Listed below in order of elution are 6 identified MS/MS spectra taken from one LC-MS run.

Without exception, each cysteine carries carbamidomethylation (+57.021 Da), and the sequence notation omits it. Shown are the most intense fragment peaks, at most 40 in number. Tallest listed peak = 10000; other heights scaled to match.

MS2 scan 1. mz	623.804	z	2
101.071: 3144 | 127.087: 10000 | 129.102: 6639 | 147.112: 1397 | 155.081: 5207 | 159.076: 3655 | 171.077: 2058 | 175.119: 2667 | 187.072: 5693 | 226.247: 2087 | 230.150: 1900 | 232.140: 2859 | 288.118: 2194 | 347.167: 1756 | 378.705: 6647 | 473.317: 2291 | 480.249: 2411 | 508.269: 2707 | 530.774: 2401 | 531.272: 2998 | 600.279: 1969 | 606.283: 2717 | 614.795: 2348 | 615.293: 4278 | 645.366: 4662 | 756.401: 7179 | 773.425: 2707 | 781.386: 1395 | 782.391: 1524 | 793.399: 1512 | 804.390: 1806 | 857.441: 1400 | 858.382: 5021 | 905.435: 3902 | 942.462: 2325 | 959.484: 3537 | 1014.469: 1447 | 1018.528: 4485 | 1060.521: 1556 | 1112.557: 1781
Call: GETGEQGDRGIK
Confidence in the match: 99%
Not ruled out: none close
Chemical formula: C49H83N17O21
Cleavages seen: 6 of 11
Neutral mass: 1245.593 Da
Fragment annotation: {"101.071": "immonium Q", "129.102": "y1-H2O", "147.112": "y1", "159.076": "a2", "187.072": "b2", "288.118": "b3", "378.705": "y7-NH3++", "473.317": "y4", "480.249": "y9++", "530.774": "y10++", "531.272": "y10++ 13C", "614.795": "precursor-H2O++", "615.293": "precursor-NH3++", "645.366": "y6", "756.401": "y7-NH3", "773.425": "y7", "942.462": "y9-NH3", "959.484": "y9", "1060.521": "y10"}

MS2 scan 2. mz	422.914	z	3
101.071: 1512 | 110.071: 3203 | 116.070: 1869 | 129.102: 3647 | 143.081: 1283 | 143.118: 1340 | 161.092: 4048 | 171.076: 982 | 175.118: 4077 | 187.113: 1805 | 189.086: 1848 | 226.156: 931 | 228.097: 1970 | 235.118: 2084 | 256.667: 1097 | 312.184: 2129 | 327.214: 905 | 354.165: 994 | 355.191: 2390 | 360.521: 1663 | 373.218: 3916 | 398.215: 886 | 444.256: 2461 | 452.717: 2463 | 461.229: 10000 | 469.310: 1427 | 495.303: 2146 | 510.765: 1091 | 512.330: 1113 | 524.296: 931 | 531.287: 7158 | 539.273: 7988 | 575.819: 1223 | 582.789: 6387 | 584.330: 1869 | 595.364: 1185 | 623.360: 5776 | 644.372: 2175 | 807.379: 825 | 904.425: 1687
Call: VARPAQLSAPTR
Confidence in the match: 99%
Not ruled out: none close
Chemical formula: C54H95N19O16
Cleavages seen: 8 of 11
Neutral mass: 1265.720 Da
Fragment annotation: {"101.071": "immonium Q", "143.118": "a2", "175.118": "y1", "187.113": "y3++", "312.184": "b6++", "327.214": "b3", "373.218": "y3", "444.256": "y4", "495.303": "b5", "531.287": "y5", "575.819": "y11-NH3++", "584.330": "y11++", "595.364": "a6", "623.360": "b6", "644.372": "y6"}

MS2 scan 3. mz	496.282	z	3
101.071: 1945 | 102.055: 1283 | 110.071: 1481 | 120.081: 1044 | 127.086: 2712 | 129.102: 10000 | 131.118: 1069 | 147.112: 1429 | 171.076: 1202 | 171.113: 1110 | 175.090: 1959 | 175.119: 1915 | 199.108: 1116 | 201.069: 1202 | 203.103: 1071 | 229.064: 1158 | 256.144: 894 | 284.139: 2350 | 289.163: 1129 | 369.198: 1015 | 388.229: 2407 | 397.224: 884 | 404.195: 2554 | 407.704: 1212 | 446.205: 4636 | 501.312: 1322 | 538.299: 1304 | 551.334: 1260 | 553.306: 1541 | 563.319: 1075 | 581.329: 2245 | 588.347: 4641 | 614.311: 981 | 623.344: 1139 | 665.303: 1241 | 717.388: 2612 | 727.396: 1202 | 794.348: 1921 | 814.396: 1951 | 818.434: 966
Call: LQKADIEEIKSGR
Confidence in the match: 90%
Not ruled out: none close
Chemical formula: C63H111N19O22
Cleavages seen: 3 of 12
Neutral mass: 1485.824 Da
Fragment annotation: {"101.071": "immonium Q", "102.055": "immonium E", "175.119": "y1", "538.299": "b5-H2O", "623.344": "y11++", "818.434": "y7"}

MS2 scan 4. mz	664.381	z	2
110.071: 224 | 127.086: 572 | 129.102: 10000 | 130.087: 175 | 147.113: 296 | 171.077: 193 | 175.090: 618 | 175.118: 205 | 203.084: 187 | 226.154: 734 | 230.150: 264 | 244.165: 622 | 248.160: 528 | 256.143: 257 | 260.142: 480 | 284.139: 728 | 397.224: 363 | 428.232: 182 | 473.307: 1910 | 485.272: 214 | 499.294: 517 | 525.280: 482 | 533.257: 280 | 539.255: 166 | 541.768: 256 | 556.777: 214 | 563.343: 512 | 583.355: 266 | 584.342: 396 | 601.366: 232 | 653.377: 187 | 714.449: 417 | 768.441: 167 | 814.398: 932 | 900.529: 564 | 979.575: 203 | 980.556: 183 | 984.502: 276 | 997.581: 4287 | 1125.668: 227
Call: AMKPWIQPKTK
Confidence in the match: 99%
Not ruled out: none close
Chemical formula: C62H102N16O14S
Cleavages seen: 8 of 10
Neutral mass: 1326.747 Da
Fragment annotation: {"129.102": "y1-H2O", "130.087": "y1-NH3", "147.113": "y1", "175.090": "a2", "203.084": "b2", "226.154": "KP internal", "230.150": "y2-H2O", "248.160": "y2", "256.143": "PW-CO internal", "260.142": "MK internal", "284.139": "PW internal", "397.224": "PWI internal", "428.232": "b4", "473.307": "y4", "499.294": "y8++", "525.280": "PWIQ internal", "563.343": "y9++", "583.355": "y5-H2O", "584.342": "y5-NH3", "601.366": "y5", "714.449": "y6", "900.529": "y7", "979.575": "y8-H2O", "980.556": "y8-NH3", "997.581": "y8", "1125.668": "y9"}

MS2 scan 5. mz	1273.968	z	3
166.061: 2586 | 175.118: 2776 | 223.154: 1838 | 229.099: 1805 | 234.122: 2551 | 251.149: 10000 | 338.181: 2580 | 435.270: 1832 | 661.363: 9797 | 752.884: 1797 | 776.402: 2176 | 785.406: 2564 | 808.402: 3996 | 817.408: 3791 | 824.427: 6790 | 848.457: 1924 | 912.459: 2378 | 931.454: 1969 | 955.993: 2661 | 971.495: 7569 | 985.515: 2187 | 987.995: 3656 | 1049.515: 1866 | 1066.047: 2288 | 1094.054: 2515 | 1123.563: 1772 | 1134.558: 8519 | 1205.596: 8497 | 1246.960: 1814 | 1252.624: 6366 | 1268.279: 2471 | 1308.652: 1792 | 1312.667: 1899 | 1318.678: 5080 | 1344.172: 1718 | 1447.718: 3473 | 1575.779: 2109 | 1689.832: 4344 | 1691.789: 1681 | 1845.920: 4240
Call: LHSM[+15.9949]KEGIHAQQKEPMIGVNQELAYFYPELFR
Confidence in the match: 99%
Not ruled out: none close
Chemical formula: C173H263N45O49S2
Cleavages seen: 19 of 31
Neutral mass: 3818.882 Da
Fragment annotation: {"175.118": "y1", "223.154": "a2", "229.099": "PM internal", "251.149": "b2", "338.181": "b3", "435.270": "y3", "661.363": "y5", "752.884": "b13++", "808.402": "b14-H2O++", "817.408": "b14++", "824.427": "y6", "848.457": "b8-CH4SO", "912.459": "b8", "931.454": "b16++", "971.495": "y7", "985.515": "b9-CH4SO", "987.995": "b17++", "1049.515": "b9", "1066.047": "b19++", "1094.054": "y18++", "1134.558": "y8", "1205.596": "y9", "1312.667": "b12-CH4SO", "1318.678": "y10", "1447.718": "y11", "1575.779": "y12", "1689.832": "y13", "1845.920": "y15"}

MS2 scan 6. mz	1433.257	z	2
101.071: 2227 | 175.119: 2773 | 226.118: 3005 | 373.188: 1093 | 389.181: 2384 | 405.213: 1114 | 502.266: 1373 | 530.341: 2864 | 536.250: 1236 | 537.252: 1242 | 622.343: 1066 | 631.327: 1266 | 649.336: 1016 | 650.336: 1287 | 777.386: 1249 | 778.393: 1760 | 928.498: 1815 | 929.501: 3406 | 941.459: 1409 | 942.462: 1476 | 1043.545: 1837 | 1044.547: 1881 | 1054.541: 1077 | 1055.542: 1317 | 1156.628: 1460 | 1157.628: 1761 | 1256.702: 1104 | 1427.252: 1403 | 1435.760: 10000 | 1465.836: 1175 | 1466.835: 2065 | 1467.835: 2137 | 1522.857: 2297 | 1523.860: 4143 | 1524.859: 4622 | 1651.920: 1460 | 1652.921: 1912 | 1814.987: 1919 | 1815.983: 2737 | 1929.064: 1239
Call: FPQYLQYLYQGPIVLNPWDQVKR
Confidence in the match: 90%
Not ruled out: none close
Chemical formula: C138H201N33O34
Cleavages seen: 7 of 22
Neutral mass: 2864.499 Da
Fragment annotation: {"101.071": "immonium Q", "175.119": "y1", "373.188": "b3", "530.341": "y4", "536.250": "b4", "631.327": "b5-H2O", "649.336": "b5", "777.386": "b6", "928.498": "y7", "1156.628": "y19-H2O++"}

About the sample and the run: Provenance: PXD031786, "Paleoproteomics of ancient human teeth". The sample is from Homo sapiens. Metaproteomes of ancient human teeth from historic sites were characterised by shotgun proteomics to identify human and microbial proteins and their origins. Several teeth were each analysed as multiple sub-samples, using an iterative database search strategy. Sample conditions: material: ancient tooth. Digestion was done with trypsin. Source instrument: Orbitrap Exploris 480.